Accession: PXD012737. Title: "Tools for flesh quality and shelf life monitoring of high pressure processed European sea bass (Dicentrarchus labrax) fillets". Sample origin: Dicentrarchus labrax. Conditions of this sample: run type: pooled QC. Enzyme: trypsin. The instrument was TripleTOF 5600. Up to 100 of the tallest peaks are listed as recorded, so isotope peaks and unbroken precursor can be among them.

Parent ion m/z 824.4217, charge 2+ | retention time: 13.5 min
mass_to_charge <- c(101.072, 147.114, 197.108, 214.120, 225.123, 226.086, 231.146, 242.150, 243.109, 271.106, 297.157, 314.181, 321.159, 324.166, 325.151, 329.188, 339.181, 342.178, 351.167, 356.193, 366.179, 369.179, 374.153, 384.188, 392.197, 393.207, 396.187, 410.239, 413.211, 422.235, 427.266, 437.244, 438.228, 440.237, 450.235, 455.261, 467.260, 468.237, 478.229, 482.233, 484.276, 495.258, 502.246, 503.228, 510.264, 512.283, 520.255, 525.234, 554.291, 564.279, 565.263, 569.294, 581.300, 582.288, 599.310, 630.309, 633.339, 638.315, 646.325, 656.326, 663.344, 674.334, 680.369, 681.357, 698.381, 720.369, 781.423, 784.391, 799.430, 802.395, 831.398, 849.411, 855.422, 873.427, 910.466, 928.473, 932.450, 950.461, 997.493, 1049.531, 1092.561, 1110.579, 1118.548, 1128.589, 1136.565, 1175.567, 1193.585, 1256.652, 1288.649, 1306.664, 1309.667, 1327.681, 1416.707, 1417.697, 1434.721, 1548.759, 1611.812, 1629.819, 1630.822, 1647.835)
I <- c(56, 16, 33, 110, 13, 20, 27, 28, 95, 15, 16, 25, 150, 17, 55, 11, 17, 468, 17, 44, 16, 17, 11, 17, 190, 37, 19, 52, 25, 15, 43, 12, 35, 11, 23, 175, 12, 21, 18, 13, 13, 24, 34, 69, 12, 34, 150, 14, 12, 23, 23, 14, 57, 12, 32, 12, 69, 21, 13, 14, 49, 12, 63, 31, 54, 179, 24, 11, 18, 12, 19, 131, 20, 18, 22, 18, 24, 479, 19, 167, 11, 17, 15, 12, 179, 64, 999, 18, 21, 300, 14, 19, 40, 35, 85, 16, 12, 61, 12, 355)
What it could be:
1) VNQIGSVTESIQAC[Propionamide]K [50%]
2) VNQIGSVTESLQAC[Propionamide]K [50%]
The I/L forms fit the peaks equally well.
Assigned peaks under the best match: 147.11: y_1, 321.16: y_2, 392.20: y_3, 520.26: y_4, 633.34: y_5, 720.37: y_6, 849.41: y_7, 950.46: y_8, 1049.53: y_9, 1136.57: y_10, 1193.59: y_11, 1306.66: y_12, 1434.72: y_13, 1548.76: y_14, 214.12: b_2, 342.18: b_3, 455.26: b_4, 512.28: b_5, 599.31: b_6, 698.38: b_7, 799.43: b_8, 928.47: b_9, 1128.59: b_11, 1256.65: b_12, 1327.68: b_13, 502.25: y_4-H2O, 503.23: y_4-NH3, 831.40: y_7-H2O, 932.45: y_8-H2O, 1118.55: y_10-H2O, 1175.57: y_11-H2O, 1288.65: y_12-H2O, 1416.71: y_13-H2O, 324.17: b_3-H2O, 325.15: b_3-NH3, 437.24: b_4-H2O, 438.23: b_4-NH3, 495.26: b_5-NH3, 581.30: b_6-H2O, 582.29: b_6-NH3, 680.37: b_7-H2O, 681.36: b_7-NH3, 781.42: b_8-H2O, 910.47: b_9-H2O, 997.49: b_10-H2O, 1110.58: b_11-H2O, 1309.67: b_13-H2O, 314.18: a_3, 427.27: a_4, 1647.84: parent, 242.15: int QI, 243.11: int NQ, 356.19: int NQI, 413.21: int NQIG, 101.07: imm. Q